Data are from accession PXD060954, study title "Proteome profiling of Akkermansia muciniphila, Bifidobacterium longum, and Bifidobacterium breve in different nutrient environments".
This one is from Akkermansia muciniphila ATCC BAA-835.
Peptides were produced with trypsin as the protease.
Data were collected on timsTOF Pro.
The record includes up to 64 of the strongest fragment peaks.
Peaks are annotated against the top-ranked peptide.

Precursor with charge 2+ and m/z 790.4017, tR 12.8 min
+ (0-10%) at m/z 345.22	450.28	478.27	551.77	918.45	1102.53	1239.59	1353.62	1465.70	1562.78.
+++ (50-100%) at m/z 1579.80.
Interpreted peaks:
ion	m/z
y3+	345.22
y9+	918.45
y11+	1102.53
y11++	551.77
y12+	1239.59
y13+	1353.62
b4+	478.27
a4+	450.28
parent+	1579.80
Peptide candidates:
  ILNHPSGMNVGDVAR, probability 90%
Modified residues: none
Calculated monoisotopic mass: 1578.7937 Da
Error: -3.0 ppm
Share of listed intensity explained: 96%
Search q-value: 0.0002
Protein match: YqgE/AlgH family protein (Amuc_1764, B2UMM6)
Position in protein: 49-63
Measured neutral mass: 1578.789 Da
Termini: one end was not made by the enzyme
Order not fixed by the main ion series: P5-S6, G7-D12, V13-R15